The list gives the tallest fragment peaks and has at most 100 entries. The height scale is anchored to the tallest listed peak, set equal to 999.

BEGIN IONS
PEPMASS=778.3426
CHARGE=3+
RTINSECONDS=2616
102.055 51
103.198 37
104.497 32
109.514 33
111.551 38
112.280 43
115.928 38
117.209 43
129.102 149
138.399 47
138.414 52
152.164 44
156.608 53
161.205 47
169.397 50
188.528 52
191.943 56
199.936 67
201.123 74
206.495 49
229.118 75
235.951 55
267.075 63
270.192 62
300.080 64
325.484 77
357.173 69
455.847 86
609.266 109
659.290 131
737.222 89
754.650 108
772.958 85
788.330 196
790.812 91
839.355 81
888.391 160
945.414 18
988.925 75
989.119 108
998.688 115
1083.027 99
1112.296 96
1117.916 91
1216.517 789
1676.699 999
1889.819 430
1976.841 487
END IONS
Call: LDQSNVTEETPEGEEHHPVAD
Assignment confidence: 90%
Chemical formula: C96H145N27O41
Calculated monoisotopic mass: 2332.0091 Da
Precursor mass error: -1.4 ppm
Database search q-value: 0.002
Protein: SERPINE1 mRNA-binding protein 1 (SERBP1, Q8NC51)
Position in protein: 249-269
Taxon: Homo sapiens
Residues the ladder does not order: L1-D2, P11-D21
Annotated peaks: 1216.517 y(11) | 659.290 y(12)(2+) | 788.330 y(14)(2+) | 1676.699 y(15) | 888.391 y(16)(2+) | 1889.819 y(17) | 945.414 y(17)(2+) | 1976.841 y(18) | 988.925 y(18)(2+) | 229.118 b(2) | 357.173 b(3) | 201.123 a(2) | 102.055 E immonium

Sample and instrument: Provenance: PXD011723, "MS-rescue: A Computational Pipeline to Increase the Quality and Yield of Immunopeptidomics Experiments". The sample originates from Homo sapiens. The sample: strain: Jurkat; material: cells; health: T-cell acute lymphoblastic leukemia; treatment: lysis with sodium deoxycholate; dose: 0.25% (w/v); extract: HLA class I immunoprecipitation (W6/32); fraction: pooled even fractions. Enzyme field: none; sample not digested. Spectrometer: Orbitrap Fusion Lumos.